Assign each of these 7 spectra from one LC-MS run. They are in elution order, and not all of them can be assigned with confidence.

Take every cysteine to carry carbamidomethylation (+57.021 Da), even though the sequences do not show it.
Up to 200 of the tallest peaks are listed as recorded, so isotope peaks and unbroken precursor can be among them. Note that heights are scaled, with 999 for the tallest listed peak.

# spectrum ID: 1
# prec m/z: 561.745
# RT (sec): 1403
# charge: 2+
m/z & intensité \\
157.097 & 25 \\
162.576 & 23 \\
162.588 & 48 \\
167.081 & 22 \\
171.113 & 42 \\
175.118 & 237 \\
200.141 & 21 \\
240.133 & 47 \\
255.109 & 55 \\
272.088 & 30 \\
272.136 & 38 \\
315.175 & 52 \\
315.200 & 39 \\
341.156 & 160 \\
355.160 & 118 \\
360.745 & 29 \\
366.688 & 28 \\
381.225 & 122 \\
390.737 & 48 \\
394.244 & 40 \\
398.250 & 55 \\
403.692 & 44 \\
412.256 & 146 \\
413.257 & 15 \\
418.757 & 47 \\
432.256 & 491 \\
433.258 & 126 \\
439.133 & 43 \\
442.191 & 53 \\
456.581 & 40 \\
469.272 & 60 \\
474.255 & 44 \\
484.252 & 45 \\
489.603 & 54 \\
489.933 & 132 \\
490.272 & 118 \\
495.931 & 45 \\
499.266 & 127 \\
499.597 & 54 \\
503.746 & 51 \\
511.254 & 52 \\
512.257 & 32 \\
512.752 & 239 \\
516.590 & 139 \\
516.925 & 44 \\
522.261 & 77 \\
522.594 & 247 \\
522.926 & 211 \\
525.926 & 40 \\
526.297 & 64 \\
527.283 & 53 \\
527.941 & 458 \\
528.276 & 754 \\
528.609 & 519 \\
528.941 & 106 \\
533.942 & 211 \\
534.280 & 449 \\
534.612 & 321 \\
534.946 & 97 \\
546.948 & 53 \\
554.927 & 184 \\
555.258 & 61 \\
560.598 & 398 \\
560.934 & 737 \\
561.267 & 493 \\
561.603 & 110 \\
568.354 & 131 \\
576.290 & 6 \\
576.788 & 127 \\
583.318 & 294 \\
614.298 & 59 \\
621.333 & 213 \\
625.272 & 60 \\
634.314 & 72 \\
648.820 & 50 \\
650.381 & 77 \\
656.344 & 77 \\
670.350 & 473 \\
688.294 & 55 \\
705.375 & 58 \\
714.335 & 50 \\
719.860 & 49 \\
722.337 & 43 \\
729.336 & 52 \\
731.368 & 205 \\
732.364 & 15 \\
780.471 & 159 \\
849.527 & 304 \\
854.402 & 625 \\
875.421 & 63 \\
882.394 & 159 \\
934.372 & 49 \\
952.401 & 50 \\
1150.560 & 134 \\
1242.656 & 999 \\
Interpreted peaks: [(315.200, "y3+ +PAK"), (412.256, "y4+ +P"), (469.272, "y5+ +G"), (526.297, "y6+ +G"), (583.318, "y7+ +G"), (670.350, "y8+ +S"), (171.113, "b2+ +GL"), (200.141, "y2-H2O+"), (394.244, "y4-H2O+"), (854.402, "y10-H3PO4+"), (934.372, "y10-H2O+"), (484.252, "y11-H3PO4++"), (240.133, "b3-H3PO4+"), (355.160, "b4-H3PO4+"), (442.191, "b5-H3PO4+"), (512.752, "prec-H3PO4++"), (413.257, "y4+ iso1")]
Likeliest peptide: GLS[Phospho]DSGGGPPAK 0.99
Modifications: phosphorylation on S3
Matched intensity: 17%
Bonds covered: 7 of 11
Residues whose order the peaks leave open: G1-L2, S3-D4, P10-K12

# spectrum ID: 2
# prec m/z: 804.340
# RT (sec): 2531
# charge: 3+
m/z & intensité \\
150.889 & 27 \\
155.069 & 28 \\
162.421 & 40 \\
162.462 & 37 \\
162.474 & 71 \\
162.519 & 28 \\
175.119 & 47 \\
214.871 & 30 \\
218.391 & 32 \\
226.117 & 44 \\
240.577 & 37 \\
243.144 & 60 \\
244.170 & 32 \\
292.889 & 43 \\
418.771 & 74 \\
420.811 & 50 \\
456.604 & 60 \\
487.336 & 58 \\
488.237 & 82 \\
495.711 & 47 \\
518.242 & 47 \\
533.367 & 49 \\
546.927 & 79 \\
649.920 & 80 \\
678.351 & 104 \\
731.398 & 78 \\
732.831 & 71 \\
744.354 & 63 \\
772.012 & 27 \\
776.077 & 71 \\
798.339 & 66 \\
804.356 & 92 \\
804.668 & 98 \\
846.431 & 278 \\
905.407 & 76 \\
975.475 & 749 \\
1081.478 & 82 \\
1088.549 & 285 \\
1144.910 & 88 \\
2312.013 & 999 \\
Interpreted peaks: [(175.119, "y1+ +R"), (487.336, "y4+ +IKA"), (244.170, "y4++"), (731.398, "y6+ +ED"), (846.431, "y7+ +D"), (975.475, "y8+ +E"), (488.237, "y8++"), (1088.549, "y9+ +I"), (243.144, "b2+ +NK"), (226.117, "b2-NH3+"), (798.339, "prec-H2O+++")]
Likeliest peptide: NKES[Phospho]TES[Phospho]ANTTIEDEDIKAR 0.25; alternatively NKES[Phospho]T[Phospho]ESANTTIEDEDIKAR 0.15; alternatively NKES[Phospho]T[Phospho]ESANTTIEDEDLKAR 0.15; alternatively NKEST[Phospho]ES[Phospho]ANTTIEDEDIKAR 0.10

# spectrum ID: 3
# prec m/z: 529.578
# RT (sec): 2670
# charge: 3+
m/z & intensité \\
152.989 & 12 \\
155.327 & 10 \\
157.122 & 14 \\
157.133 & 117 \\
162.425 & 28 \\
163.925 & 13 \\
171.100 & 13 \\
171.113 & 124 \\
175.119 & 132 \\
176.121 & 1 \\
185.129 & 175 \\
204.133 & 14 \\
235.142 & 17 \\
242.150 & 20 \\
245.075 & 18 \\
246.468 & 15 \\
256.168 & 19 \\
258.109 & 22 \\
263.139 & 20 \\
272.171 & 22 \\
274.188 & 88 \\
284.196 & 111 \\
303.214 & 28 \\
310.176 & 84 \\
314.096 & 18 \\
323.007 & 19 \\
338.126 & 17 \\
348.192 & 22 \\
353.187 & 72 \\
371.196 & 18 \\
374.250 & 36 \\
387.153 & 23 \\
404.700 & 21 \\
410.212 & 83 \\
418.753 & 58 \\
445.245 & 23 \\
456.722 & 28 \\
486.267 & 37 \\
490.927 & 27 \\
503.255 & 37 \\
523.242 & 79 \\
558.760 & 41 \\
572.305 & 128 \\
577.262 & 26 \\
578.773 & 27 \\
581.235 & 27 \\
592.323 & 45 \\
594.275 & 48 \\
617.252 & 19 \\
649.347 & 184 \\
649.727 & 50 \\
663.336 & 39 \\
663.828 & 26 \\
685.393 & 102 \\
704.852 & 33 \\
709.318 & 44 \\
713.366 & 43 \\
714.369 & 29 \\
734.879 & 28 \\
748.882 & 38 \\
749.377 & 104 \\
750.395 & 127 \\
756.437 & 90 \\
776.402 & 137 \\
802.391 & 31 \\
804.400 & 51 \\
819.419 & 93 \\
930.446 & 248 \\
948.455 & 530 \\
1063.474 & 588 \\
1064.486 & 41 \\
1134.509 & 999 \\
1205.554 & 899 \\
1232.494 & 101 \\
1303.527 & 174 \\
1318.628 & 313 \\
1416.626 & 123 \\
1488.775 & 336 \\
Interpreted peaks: [(175.119, "y1+ +R"), (303.214, "y2+ +K"), (374.250, "y3+ +A"), (592.323, "y5+ +SM"), (649.347, "y6+ +G"), (750.395, "y7+ +T"), (581.235, "y10++ +DES[Phospho]"), (1232.494, "y11+ +A"), (1303.527, "y12+ +A"), (1416.626, "y13+ +L"), (171.113, "b2+ +GI"), (284.196, "b3+ +L"), (819.419, "y8-H3PO4+"), (410.212, "y8-H3PO4++"), (948.455, "y9-H3PO4+"), (1063.474, "y10-H3PO4+"), (1134.509, "y11-H3PO4+"), (1205.554, "y12-H3PO4+"), (1318.628, "y13-H3PO4+"), (157.133, "internal LA-CO"), (185.129, "internal LA"), (245.075, "internal DE"), (258.109, "internal AAD"), (387.153, "internal AADE"), (176.121, "y1+ iso1"), (1064.486, "y10-H3PO4+ iso1")]
Likeliest peptide: GILAADES[Phospho]TGSMAKR 0.98
Modifications: phosphorylation on S8
Matched intensity: 66%
Bonds covered: 10 of 14
Residues whose order the peaks leave open: G1-I2, D6-S8, S11-M12

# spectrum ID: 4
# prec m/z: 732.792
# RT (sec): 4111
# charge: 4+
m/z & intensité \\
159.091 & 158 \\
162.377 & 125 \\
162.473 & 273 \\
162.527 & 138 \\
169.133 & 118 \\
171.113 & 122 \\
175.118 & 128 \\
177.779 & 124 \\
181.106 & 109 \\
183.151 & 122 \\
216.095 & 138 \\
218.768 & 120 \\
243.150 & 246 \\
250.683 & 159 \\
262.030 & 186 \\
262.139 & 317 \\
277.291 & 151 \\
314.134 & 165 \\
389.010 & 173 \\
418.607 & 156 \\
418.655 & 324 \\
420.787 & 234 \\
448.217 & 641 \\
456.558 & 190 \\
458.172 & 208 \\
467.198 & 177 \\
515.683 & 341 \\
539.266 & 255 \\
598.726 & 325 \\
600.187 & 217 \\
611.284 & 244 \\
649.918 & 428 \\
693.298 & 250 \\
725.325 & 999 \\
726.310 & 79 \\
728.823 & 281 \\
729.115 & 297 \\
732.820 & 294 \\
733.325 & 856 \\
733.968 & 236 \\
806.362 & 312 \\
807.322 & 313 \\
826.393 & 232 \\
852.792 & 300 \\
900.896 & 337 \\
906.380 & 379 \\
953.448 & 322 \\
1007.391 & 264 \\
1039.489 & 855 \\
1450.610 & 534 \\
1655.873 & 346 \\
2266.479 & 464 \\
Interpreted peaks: [(262.139, "y2+ +DK"), (448.217, "y3+ +W"), (611.284, "y4+ +Y"), (725.325, "y5+ +N"), (953.448, "y7+ +EV"), (906.380, "y14++"), (171.113, "b2+ +IG"), (458.172, "b8++"), (515.683, "b9++ +D"), (159.091, "imm W")]
Likeliest peptide: IGHHS[Phospho]TSDDSSAYRS[Phospho]VDEVNYWDK 0.20; alternatively IGHHS[Phospho]TSDDSSAY[Phospho]RSVDEVNYWDK 0.10; alternatively IGHHSTS[Phospho]DDSSAYRS[Phospho]VDEVNYWDK 0.10; alternatively IGHHST[Phospho]SDDSSAYRS[Phospho]VDEVNYWDK 0.10
Localization is not certain.

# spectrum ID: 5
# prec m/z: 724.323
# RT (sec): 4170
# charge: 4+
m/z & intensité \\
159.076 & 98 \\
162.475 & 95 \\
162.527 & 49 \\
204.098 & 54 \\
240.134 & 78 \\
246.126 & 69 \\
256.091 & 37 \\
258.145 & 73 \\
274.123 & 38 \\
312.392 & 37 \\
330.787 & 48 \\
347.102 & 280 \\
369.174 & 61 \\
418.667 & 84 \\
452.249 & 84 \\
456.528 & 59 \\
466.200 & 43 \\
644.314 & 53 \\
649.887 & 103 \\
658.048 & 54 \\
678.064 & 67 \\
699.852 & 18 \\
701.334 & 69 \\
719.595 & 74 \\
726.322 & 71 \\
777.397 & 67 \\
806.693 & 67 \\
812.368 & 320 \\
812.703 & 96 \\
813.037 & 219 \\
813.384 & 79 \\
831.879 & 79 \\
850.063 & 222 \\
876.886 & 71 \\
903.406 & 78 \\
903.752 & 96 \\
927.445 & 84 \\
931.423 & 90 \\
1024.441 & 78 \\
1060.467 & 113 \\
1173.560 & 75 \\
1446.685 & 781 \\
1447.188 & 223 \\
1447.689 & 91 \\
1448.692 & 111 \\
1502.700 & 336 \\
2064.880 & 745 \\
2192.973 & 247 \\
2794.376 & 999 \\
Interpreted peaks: [(931.423, "y7+"), (1060.467, "y8+ +E"), (1173.560, "y9+ +I"), (701.334, "y11++ +DL"), (1502.700, "y12+ +T"), (831.879, "y13++ +C"), (2064.880, "y17+"), (2192.973, "y18+ +K"), (812.368, "y20+++ +IE"), (850.063, "y21+++ +I"), (903.406, "y22+++ +C"), (347.102, "b3+ +DAC"), (1024.441, "y17-NH3++"), (813.384, "b7-NH3+"), (159.076, "a2+"), (240.134, "internal EK-H2O"), (246.126, "internal CI-CO"), (258.145, "internal EK"), (274.123, "internal CI"), (812.703, "y20+++ iso1"), (813.037, "y20+++ iso2")]
Likeliest peptide: DACIIEKGEESCTDLIEAHKECMR 0.90
Modifications: only the fixed ones
Matched intensity: 49%
Bonds covered: 11 of 23
Residues whose order the peaks leave open: D1-A2, I5-E6, G8-S11, D14-L15, A18-R24

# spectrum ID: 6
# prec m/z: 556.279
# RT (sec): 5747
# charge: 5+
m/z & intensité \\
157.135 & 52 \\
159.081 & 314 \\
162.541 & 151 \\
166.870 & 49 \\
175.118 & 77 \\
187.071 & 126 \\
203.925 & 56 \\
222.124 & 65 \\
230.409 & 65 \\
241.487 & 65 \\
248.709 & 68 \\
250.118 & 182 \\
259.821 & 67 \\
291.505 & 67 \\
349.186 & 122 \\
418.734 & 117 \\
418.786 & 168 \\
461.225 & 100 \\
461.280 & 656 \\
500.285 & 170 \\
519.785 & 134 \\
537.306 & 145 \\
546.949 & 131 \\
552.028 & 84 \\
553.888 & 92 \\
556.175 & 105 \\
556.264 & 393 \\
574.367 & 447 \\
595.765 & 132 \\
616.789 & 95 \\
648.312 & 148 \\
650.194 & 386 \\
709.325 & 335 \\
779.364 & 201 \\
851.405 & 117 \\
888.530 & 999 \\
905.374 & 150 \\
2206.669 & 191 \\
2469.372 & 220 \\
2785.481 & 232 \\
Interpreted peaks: [(175.118, "y1+ +R"), (461.280, "y4+ +GTK"), (574.367, "y5+ +L"), (888.530, "y9+"), (537.306, "y11++ +GQ"), (187.071, "b2+ +DA"), (595.765, "b10++"), (709.325, "b13++ +VAG"), (500.285, "y10-NH3++")]
Likeliest peptide: DAVTEVHWHDVAGWTGQGGSLLGTKR 0.90
Modifications: none
Matched intensity: 41%
Bonds covered: 8 of 25
Residues whose order the peaks leave open: D1-A2, V3-D10, V11-G13, W14-T15, G16-Q17, G18-L21, G23-K25

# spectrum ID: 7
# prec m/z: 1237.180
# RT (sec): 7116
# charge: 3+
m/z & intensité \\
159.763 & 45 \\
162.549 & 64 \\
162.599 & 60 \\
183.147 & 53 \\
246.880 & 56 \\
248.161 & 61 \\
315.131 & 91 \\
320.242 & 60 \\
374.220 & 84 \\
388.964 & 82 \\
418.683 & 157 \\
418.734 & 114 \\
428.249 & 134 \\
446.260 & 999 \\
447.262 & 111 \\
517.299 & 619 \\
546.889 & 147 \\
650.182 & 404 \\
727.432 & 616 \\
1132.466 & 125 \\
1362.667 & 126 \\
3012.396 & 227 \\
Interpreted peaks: [(248.161, "y2+ +TK"), (446.260, "y4+ +PT"), (517.299, "y5+ +A"), (727.432, "y7+ +PI"), (428.249, "y4-H2O+"), (315.131, "internal AEN"), (447.262, "y4+ iso1")]
Likeliest peptide: YMAENPTAGLTQEEDEEEVDYDS[Phospho]DGNPIAPTTK 0.40; alternatively YMAENPT[Phospho]AGLTQEEDEEEVDYDSDGNPIAPTTK 0.05; alternatively YMAENPTAGLT[Phospho]QEEDEEEVDYDSDGNPIAPTTK 0.05
Localization is not certain.

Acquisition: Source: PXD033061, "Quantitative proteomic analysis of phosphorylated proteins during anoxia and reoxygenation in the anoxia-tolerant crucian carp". Sample organism: Carassius carassius. Sample conditions: material: brain; extract: phosphopeptides (TiO2 enrichment). Proteins were digested with trypsin. The experiment used Q Exactive as its mass spectrometer.